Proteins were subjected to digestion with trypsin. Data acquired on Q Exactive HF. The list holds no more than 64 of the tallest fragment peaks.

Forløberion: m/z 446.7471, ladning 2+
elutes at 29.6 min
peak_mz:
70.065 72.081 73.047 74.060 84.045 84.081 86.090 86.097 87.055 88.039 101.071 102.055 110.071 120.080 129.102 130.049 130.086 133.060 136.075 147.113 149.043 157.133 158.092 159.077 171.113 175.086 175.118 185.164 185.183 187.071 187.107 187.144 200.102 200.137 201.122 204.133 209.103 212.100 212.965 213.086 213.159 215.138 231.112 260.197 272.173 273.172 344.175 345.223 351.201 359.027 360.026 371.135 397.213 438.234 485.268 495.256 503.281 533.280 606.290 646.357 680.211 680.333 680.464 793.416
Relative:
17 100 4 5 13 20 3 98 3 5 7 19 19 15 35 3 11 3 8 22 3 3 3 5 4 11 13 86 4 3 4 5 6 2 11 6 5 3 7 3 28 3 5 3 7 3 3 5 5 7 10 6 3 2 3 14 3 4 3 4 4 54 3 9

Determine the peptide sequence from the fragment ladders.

Since the precursor at m/z 446.7471 has charge 2+, its neutral mass is 891.480 Da.

y series (read from the C-terminus; start 19.018, water plus a proton):
y1 147.113: +128.095 = K
y2 204.133: +57.020 = G
y3 351.201: +147.068 = F
y4 438.234: +87.033 = S
y5 495.256: +57.022 = G
y7 680.333: +185.077 = a gap (could be A + N, or G + Q, in either order)
y8 793.416: +113.083 = L/I
From the last y ion to the whole peptide (MH+): 99.07 = V

That gives VL{185.077}GSFGK; these steps do not settle the rest. L is written for L/I.

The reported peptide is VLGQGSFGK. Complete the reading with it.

185.077: GQ, 185.080 by calculation
The whole peptide comes to 891.481 Da, against 891.480 measured.

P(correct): 99%
Peaks accounted for:
mz,ion
72.081,V immonium
84.045,Q-NH3 immonium
84.081,K-NH3 immonium
86.097,L/I immonium
101.071,Q immonium
120.080,F immonium
129.102,y1-H2O
130.086,y1-NH3
147.113,y1
171.113,LG internal
185.164,a2
187.107,y2-NH3
204.133,y2
213.159,b2
351.201,y3
397.213,y8 2+
438.234,y4
495.256,y5
606.290,y6-NH3
680.333,y7
793.416,y8